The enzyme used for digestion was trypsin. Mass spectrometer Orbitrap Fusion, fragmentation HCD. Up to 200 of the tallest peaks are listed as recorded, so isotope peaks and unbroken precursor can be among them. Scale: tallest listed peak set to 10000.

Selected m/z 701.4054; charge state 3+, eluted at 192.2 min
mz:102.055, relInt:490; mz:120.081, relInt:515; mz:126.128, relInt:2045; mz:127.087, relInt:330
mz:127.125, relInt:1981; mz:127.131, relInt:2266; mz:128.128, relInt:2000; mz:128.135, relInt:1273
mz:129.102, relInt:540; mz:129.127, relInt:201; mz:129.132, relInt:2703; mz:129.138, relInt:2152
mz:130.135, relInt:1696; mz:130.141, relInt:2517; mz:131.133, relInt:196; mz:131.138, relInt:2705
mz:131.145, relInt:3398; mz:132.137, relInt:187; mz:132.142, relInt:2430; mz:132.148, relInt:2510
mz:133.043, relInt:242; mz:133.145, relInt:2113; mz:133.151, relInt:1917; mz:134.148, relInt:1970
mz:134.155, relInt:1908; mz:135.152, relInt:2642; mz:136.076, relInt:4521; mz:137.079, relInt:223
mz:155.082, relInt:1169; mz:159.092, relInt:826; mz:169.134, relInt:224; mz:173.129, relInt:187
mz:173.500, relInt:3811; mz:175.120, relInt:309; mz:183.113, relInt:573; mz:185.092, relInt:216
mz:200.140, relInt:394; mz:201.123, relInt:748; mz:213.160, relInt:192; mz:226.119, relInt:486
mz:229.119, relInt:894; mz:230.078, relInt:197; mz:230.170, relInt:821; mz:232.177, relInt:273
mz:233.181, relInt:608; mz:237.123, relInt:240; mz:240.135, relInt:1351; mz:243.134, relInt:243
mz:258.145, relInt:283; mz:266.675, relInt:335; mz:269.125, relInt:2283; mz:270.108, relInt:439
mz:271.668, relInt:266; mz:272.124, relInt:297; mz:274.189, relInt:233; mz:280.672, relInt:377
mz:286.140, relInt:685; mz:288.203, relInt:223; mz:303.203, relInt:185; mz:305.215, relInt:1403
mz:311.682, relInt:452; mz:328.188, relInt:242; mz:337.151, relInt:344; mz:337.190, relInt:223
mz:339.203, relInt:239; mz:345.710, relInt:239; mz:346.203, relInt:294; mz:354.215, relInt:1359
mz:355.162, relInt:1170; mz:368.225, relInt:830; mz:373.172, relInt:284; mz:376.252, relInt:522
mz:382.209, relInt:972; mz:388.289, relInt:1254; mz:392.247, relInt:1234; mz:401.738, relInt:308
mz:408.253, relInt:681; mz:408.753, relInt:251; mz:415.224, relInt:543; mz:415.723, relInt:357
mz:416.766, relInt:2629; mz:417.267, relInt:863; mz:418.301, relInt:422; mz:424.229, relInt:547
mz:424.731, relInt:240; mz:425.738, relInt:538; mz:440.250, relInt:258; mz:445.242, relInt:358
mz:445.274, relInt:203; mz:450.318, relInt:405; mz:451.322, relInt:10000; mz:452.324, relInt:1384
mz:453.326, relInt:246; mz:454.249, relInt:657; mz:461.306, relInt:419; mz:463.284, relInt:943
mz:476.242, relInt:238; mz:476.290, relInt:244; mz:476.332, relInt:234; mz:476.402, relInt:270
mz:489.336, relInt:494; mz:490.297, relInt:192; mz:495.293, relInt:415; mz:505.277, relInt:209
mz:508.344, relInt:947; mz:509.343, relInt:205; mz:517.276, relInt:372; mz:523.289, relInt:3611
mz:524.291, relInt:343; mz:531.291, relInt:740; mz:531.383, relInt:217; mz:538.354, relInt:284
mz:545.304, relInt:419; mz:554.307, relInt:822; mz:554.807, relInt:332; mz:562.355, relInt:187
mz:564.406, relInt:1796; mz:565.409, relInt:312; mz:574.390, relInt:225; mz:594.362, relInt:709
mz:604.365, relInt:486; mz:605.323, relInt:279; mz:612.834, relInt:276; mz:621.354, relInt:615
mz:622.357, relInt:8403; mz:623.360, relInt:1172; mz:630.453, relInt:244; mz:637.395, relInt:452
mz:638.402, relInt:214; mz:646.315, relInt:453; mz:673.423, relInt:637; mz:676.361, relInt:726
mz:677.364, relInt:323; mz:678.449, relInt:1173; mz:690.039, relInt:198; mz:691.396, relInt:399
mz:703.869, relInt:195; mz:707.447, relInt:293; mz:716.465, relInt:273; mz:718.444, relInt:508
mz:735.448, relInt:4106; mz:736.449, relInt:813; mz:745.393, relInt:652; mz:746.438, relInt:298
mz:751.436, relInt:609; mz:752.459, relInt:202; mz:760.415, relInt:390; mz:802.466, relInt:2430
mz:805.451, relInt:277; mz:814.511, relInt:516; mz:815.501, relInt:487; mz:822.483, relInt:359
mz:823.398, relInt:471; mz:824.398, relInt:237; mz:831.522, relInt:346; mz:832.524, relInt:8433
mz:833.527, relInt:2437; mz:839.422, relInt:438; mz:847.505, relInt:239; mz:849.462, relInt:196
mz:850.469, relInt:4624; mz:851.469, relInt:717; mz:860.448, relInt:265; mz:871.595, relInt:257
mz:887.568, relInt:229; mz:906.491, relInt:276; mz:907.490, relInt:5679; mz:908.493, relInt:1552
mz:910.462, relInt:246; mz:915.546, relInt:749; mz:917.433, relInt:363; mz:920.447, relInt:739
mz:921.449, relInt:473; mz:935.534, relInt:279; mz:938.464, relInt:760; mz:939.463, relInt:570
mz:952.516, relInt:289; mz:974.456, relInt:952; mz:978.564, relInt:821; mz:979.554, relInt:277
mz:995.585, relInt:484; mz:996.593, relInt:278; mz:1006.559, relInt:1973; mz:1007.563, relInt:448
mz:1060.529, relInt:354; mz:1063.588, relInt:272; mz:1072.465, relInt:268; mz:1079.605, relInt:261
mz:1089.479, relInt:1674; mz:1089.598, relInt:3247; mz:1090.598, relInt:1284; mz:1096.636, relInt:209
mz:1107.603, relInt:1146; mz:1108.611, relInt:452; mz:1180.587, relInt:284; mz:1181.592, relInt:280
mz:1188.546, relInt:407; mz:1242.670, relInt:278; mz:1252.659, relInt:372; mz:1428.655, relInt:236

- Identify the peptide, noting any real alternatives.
  (tmtpro)-SMVIDGVTYPGNIK(tmtpro)
Chance of being right: 90%
Also possible: nothing close

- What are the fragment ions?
  451.322  y1
832.524  y5
622.357  b3
907.490  b6
850.469  b5
136.076  immonium Y
735.448  b4
523.289  b2
131.145  reporter
1089.598  b8-H2O
131.138  reporter
129.132  reporter
135.152  reporter
416.766  y5++
130.141  reporter
132.148  reporter
833.527  y5 isotope
132.142  reporter
269.125  int PGN
127.131  reporter
129.138  reporter
133.145  reporter
126.128  reporter
128.128  reporter
127.125  reporter
1006.559  b7
134.148  reporter
133.151  reporter
134.155  reporter
564.406  y2
130.135  reporter
908.493  b6 isotope
305.215  whole tag
452.324  y1 isotope
240.135  int GVT-H2O
1090.598  b8-H2O isotope
128.135  reporter
392.247  b1
678.449  y3
623.360  b3 isotope
155.082  int PG
1107.603  b8
382.209  int PGNI
229.119  int ID
417.267  y5++ isotope
978.564  y6-NH3
736.449  b4 isotope
201.123  int VT
851.469  b5 isotope
594.362  a3
286.140  int IDG
408.253  y5-NH3++
183.113  int VT-H2O
718.444  y4-NH3
815.501  y5-NH3
995.585  y6
1108.611  b8 isotope
1007.563  b7 isotope
495.293  a2
1252.659  b9-H2O
524.291  b2 isotope
127.087  int PG-CO
565.409  y2 isotope
272.124  int DGV
707.447  a4
373.172  int DGVT
258.145  int GVT
996.593  y6 isotope
1079.605  y7-NH3
408.753  y5-NH3++ isotope
453.326  y1 2nd isotope
328.188  int VID
137.079  immonium Y isotope
1096.636  y7
505.277  b2-H2O
129.127  reporter
131.133  reporter
213.160  int VI
173.129  int VT-CO
132.137  reporter

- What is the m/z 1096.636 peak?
  mz=1096.636; ion=y7; description=the last 7 residues (TYPGNIK), charge 1+

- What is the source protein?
  Inter-alpha-trypsin inhibitor heavy chain H4 (ITIH4, Q3T052, Bos taurus), residues 84 to 97.

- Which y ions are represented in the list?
  y1, y2, y3, y5, y6 and y7.